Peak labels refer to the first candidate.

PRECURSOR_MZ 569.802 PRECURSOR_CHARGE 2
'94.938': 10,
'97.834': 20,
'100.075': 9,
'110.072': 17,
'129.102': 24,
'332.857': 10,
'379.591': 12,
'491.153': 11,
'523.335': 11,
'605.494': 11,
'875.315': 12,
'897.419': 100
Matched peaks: [(897.419, "y_7"), (110.072, "imm. H")]
Suggested sequence: KLHEEAQQR (prob. 60%) / other (prob. 40%)
Observed mass: 1137.589 Da

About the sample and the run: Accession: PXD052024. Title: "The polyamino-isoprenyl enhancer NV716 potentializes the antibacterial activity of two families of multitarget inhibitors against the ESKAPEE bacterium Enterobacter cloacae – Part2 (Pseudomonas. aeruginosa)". Organism: Pseudomonas aeruginosa BWHPSA046. Conditions of this sample: strain: PAO1; material: total cell lysate; extract: streptavidin enrichment of desthiobiotin-clicked proteins. Protein digestion was performed with trypsin. Spectrometer: Q Exactive Plus. Processing: isotope clusters collapsed and converted to charge 1; other peaks left as measured.